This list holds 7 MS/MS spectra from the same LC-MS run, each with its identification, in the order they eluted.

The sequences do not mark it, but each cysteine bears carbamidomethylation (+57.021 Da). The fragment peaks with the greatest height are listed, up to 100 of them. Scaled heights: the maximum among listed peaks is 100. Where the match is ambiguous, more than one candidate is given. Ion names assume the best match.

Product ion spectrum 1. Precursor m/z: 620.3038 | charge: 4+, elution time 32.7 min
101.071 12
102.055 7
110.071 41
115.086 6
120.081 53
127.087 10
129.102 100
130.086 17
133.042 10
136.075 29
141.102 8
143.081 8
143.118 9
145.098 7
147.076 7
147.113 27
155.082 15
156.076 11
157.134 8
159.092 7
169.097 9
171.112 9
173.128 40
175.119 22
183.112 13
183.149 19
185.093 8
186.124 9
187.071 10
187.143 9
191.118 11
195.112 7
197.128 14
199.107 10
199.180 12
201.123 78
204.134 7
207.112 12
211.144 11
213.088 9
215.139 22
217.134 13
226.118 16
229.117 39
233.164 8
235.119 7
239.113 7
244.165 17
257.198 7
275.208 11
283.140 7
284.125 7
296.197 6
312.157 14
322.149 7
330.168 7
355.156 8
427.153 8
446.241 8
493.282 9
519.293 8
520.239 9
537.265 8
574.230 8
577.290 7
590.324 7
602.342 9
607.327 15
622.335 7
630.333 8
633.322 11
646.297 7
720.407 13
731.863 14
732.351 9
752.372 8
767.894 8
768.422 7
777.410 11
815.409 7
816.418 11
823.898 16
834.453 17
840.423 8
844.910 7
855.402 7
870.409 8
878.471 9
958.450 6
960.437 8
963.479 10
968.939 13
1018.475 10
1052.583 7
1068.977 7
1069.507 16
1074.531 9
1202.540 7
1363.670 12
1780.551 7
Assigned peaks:
147.11  y1 +K
275.21  y2 +K
493.28  y4 +SM
607.33  y5 +N
720.41  y6 +L
834.45  y7 +N
963.48  y8 +E
1363.67  y12
968.94  y17^2
646.30  y17^3
1018.48  y18^2 +V
229.12  b2 +ID
129.10  y1-H2O
130.09  y1-NH3
257.20  y2-H2O
195.11  y3-NH3^2
1074.53  y9-NH3
537.27  y9-H2O^2
815.41  y14-H2O^2
960.44  y17-NH3^2
201.12  a2
312.16  internal-DLT-H2O
330.17  internal-DLT
101.07  imm. Q
102.06  imm. E
110.07  imm. H
120.08  imm. F
Ranked matches: {"IDLTVSSDHFSGQQENLNSMKK": "near certain"}
Mods: none
Elemental formula: C104H168N30O38S
Theoretical neutral mass: 2477.1857 Da
Precursor mass error: +0.2 ppm
Order taken from the database: I1-D2, L3-T4, S6-F10, S11-Q14, S19-M20

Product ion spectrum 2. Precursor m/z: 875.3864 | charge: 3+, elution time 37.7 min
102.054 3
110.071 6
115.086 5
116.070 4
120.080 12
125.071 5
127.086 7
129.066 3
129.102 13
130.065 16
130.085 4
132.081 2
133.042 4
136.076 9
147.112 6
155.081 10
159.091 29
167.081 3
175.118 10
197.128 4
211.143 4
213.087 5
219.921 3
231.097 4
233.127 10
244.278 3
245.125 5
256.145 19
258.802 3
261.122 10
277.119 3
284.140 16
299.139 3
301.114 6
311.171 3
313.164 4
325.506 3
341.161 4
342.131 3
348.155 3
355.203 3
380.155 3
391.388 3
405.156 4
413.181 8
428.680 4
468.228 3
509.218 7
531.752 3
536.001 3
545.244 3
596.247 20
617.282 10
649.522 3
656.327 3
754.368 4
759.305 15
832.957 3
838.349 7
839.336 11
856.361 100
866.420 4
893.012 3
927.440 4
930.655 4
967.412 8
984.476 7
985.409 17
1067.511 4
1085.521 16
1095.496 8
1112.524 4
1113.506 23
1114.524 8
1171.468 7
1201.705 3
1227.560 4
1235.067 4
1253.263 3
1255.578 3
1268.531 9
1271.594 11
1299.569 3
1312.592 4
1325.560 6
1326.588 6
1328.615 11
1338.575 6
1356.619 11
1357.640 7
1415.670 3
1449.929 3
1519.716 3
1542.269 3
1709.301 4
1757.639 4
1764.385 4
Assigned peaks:
175.12  y1 +R
509.22  y4 +SCS
596.25  y5 +S
759.31  y6 +Y
380.16  y6^2
856.36  y7 +P
428.68  y7^2
985.41  y8 +E
1171.47  y9 +W
1268.53  y10 +P
1325.56  y11 +G
231.10  b2 +ET
617.28  b5 +ETR
927.44  b8 +PVN
984.48  b9 +G
1113.51  b10 +E
1356.62  b12 +WG
245.13  y2-NH3
405.16  y3-NH3
838.35  y7-H2O
839.34  y7-NH3
967.41  y8-H2O
213.09  b2-H2O
342.13  b3-H2O
1095.50  b10-H2O
102.05  a1
1085.52  a10
1328.62  a12
127.09  internal-GP-CO
155.08  internal-GP
197.13  internal-PV
233.13  internal-PY-CO
256.15  internal-PW-CO
261.12  internal-PY
284.14  internal-PW
301.11  internal-NGE
311.17  internal-PVN
341.16  internal-WGP
348.16  internal-PYS
413.18  internal-PWE
133.04  imm. C(cam)
136.08  imm. Y
159.09  imm. W
Ranked matches: {"ETETRPVNGEWGPWEPYSSCSR": "near certain"}
Mods: only the fixed ones
Elemental formula: C113H162N32O39S
Theoretical neutral mass: 2623.1398 Da
Precursor mass error: -0.9 ppm
Order taken from the database: E1-T2, E3-R5, P6-N8, S19-S21

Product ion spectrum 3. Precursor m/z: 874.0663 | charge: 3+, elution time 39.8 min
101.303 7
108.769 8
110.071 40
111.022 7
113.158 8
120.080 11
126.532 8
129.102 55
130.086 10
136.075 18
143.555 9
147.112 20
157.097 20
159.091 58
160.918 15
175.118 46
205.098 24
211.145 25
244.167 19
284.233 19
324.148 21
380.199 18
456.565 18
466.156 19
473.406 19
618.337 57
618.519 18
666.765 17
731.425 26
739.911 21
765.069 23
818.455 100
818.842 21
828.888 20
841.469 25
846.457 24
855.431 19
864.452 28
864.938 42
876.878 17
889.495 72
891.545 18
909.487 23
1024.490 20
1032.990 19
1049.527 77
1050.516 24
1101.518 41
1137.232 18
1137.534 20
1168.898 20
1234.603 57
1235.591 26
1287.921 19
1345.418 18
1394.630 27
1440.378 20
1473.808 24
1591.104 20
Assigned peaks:
175.12  y1 +R
618.34  y5
731.43  y6 +L
818.46  y7 +S
889.50  y8 +A
1049.53  y9 +C
1234.60  y11 +GQ
1394.63  y12 +C
1032.99  y18^2
1101.52  y19^2 +H
205.10  a2
324.15  internal-WH
110.07  imm. H
159.09  imm. W
Ranked matches: {"TMWHQDKEGLCGQCASLGCLLR": "very likely"}
Mods: only the fixed ones
Elemental formula: C108H174N34O34S4
Theoretical neutral mass: 2619.1815 Da
Precursor mass error: -1.7 ppm
Order taken from the database: T1-W3, Q5-L10, G12-Q13, G18-L21

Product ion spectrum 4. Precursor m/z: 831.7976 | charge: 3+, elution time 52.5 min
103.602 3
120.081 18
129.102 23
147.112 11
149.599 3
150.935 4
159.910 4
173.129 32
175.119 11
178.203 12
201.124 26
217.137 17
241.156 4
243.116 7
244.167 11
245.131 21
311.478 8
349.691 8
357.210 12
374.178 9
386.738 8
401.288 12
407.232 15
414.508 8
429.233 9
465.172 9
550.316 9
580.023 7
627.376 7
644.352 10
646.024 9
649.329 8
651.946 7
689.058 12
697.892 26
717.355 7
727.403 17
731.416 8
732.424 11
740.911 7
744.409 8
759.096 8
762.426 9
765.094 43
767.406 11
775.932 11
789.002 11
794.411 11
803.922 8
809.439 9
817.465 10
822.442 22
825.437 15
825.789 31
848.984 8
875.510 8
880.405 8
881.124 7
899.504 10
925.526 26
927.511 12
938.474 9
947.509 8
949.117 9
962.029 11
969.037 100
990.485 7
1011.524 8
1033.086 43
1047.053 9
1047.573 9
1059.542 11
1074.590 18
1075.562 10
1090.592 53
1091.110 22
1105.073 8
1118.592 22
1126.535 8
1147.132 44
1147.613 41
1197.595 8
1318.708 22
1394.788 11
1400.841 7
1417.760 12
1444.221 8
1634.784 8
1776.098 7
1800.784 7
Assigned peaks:
175.12  y1 +R
401.29  y3 +LL
1394.79  y13
697.89  y13^2
775.93  y14^2 +R
925.53  y16^2 +WL
969.04  y17^2 +S
1033.09  y18^2 +K
1090.59  y19^2 +D
727.40  y19^3
1147.13  y20^2 +L
765.09  y20^3
201.12  b2 +TV
429.23  b4 +LD
644.35  b6 +KS
550.32  b9^2 +WLR
732.42  b13^2
1047.05  b19^2
173.13  a2
825.79  precursor-H2O^3
Ranked matches: {"TVLDKSWLRPPGILENASDLLR": "very likely"}
Mods: none
Elemental formula: C112H185N31O33
Theoretical neutral mass: 2492.3751 Da
Precursor mass error: -1.7 ppm
Order taken from the database: T1-V2, W7-L8, P10-I13, L14-D19

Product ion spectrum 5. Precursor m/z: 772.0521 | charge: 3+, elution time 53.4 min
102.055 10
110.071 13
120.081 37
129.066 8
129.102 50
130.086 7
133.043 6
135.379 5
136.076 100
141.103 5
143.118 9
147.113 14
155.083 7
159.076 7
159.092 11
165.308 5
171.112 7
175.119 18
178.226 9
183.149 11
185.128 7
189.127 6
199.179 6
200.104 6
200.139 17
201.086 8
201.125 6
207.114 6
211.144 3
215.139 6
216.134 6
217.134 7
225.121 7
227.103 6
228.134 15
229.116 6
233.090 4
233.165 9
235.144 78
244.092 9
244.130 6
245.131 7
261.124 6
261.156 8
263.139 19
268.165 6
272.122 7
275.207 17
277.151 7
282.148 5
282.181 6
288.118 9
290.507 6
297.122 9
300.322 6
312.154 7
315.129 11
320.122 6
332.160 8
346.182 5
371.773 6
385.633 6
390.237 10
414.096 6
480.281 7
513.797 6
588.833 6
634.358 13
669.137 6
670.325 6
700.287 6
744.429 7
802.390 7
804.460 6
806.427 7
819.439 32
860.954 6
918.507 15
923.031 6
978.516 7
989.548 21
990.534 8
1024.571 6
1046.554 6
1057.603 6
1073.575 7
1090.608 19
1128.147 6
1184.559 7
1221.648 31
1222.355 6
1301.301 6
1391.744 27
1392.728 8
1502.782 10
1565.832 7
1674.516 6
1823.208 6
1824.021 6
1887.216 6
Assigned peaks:
147.11  y1 +K
275.21  y2 +K
390.24  y3 +D
634.36  y5 +ML
819.44  y7 +GQ
918.51  y8 +V
989.55  y9 +A
1090.61  y10 +T
1221.65  y11 +M
1391.74  y13 +GL
263.14  b2 +VY
129.10  y1-H2O
130.09  y1-NH3
1073.58  y10-NH3
1502.78  y14-NH3
245.13  b2-H2O
332.16  b3-H2O
235.14  a2
228.13  internal-AVG
272.12  internal-AEA
288.12  internal-SAE
346.18  internal-LMT
102.06  imm. E
136.08  imm. Y
Ranked matches: {"VYSSSAEAQGLMTAVGQMLDKK": "near certain"}
Mods: none
Elemental formula: C98H164N26O34S2
Theoretical neutral mass: 2313.1345 Da
Precursor mass error: +0.0 ppm
Order taken from the database: V1-Y2, S3-Q9, G10-L11, G16-Q17, M18-L19

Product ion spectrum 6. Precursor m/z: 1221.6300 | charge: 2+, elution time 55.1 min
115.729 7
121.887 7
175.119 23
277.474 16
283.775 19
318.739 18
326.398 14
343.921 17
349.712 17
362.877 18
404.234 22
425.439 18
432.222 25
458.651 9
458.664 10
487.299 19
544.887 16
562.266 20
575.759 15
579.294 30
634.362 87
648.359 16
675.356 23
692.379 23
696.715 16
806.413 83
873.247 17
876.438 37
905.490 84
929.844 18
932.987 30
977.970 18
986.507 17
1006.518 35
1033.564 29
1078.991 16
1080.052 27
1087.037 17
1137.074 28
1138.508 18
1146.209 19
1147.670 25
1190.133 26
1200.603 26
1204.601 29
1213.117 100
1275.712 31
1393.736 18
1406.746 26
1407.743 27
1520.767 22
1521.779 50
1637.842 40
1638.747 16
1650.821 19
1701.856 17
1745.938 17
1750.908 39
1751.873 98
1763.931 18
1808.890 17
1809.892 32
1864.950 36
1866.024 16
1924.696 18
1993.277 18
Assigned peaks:
175.12  y1 +R
487.30  y5
634.36  y6 +F
806.41  y8 +GD
905.49  y9 +V
1033.56  y10 +K
1275.71  y12 +EL
1406.75  y13 +M
1520.77  y14 +N
1750.91  y16 +TE
432.22  b4
579.29  b5 +F
692.38  b6 +I
1808.89  b16
562.27  b5-NH3
675.36  b6-NH3
1213.12  precursor-NH3^2
1407.74  y13 13C
1809.89  b16 13C
Ranked matches: {"LGNFFITENMELKVGDFGLAAR": "near certain"}
Mods: none
Elemental formula: C111H172N28O32S
Theoretical neutral mass: 2441.2413 Da
Precursor mass error: +1.7 ppm
Order taken from the database: L1-F4, T7-E8, E11-L12, G15-D16, G18-A21

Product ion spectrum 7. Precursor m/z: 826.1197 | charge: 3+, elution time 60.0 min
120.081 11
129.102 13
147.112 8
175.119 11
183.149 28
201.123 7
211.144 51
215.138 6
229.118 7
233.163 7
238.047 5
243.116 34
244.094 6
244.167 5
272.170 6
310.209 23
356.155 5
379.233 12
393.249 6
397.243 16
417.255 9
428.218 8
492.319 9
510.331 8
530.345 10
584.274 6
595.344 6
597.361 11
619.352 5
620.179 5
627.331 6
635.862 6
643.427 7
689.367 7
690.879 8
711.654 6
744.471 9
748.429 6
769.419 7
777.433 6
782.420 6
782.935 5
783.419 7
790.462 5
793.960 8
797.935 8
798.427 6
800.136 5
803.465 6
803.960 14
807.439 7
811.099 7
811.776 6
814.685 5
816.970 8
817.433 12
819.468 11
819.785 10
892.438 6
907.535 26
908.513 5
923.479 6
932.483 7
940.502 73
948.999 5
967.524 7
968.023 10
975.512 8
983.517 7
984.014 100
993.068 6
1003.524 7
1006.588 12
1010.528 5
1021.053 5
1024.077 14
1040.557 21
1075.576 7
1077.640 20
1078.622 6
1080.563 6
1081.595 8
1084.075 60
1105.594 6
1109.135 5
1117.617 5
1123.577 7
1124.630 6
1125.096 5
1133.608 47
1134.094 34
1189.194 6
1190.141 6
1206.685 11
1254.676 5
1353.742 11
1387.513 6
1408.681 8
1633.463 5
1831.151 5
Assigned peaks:
175.12  y1 +R
417.26  y3 +KN
530.35  y4 +I
643.43  y5 +L
744.47  y6 +T
907.54  y7 +Y
1006.59  y8 +V
1077.64  y9 +A
1206.69  y10 +E
1353.74  y11 +F
777.43  y13^2 +SL
940.50  y16^2 +PND
984.01  y17^2 +S
1040.56  y18^2 +I
1084.08  y19^2 +S
1133.61  y20^2 +V
1190.14  y21^2 +L
211.14  b2 +PL
310.21  b3 +V
397.24  b4 +S
510.33  b5 +I
597.36  b6 +S
923.48  b9 +PND
1010.53  b10 +S
1123.58  b11 +L
975.51  y17-NH3^2
1075.58  y19-NH3^2
1125.10  y20-NH3^2
379.23  b4-H2O
492.32  b5-H2O
1105.59  b11-H2O
183.15  a2
201.12  internal-SI
215.14  internal-TL
120.08  imm. F
Ranked matches: {"PLVSISPNDSLFEAVYTLIKNR": "near certain"}
Mods: none
Elemental formula: C113H182N28O34
Theoretical neutral mass: 2475.3373 Da
Precursor mass error: -0.0 ppm
Order taken from the database: P7-D9, K20-N21

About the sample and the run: The sample: run type: standard. Fragmented using HCD. Source: synthetic peptides.